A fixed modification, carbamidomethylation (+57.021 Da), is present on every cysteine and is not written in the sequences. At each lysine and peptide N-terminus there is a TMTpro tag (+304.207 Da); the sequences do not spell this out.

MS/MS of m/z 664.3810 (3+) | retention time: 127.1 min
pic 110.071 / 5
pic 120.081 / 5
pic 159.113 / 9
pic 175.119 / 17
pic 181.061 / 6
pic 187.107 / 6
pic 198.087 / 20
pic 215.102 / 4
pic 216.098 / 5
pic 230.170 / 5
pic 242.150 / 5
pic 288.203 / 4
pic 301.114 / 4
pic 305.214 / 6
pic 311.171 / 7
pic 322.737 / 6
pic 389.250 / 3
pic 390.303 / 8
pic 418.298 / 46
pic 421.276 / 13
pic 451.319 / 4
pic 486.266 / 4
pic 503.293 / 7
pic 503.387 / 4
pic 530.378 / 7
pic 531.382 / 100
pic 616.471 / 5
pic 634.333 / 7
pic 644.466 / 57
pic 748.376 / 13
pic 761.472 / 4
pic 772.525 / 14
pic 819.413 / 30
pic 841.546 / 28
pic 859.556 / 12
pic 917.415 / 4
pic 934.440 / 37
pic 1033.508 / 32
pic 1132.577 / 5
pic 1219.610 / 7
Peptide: LLLQSVVDANMNTLR, 0.99
Modified residues: only the fixed ones; Formula: C80[13C]7H152N22[15N]2O26S; Monoisotopic mass: 1990.1206 Da; Mass error: +0.3 ppm; Explained intensity: 89%; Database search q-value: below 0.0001; Taxon: Homo sapiens; Measured neutral mass: 1990.121 Da
Assigned peaks:
pic 110.071 / 5 = unknown
pic 120.081 / 5 = unknown
pic 159.113 / 9 = int(SV-CO)
pic 175.119 / 17 = y1
pic 181.061 / 6 = unknown
pic 187.107 / 6 = int(SV)
pic 198.087 / 20 = int(QS-H2O)
pic 215.102 / 4 = int(VD)
pic 216.098 / 5 = int(QS)
pic 230.170 / 5 = unknown
pic 242.150 / 5 = int(LQ)
pic 288.203 / 4 = y2
pic 301.114 / 4 = int(DAN)
pic 305.214 / 6 = tag ion
pic 311.171 / 7 = unknown
pic 322.737 / 6 = unknown
pic 389.250 / 3 = y3
pic 390.303 / 8 = a1
pic 418.298 / 46 = b1
pic 421.276 / 13 = unknown
pic 451.319 / 4 = unknown
pic 486.266 / 4 = y4-NH3
pic 503.293 / 7 = y4
pic 503.387 / 4 = a2
pic 530.378 / 7 = unknown
pic 531.382 / 100 = b2
pic 616.471 / 5 = a3
pic 634.333 / 7 = y5
pic 644.466 / 57 = b3
pic 748.376 / 13 = y6
pic 761.472 / 4 = unknown
pic 772.525 / 14 = b4
pic 819.413 / 30 = y7
pic 841.546 / 28 = b5-H2O
pic 859.556 / 12 = b5
pic 917.415 / 4 = y8-NH3
pic 934.440 / 37 = y8
pic 1033.508 / 32 = y9
pic 1132.577 / 5 = y10
pic 1219.610 / 7 = y11

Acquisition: The analysed material came from Homo sapiens. Enzymatic digestion was performed using trypsin. Mass spectrometer Orbitrap Exploris 480, fragmentation HCD.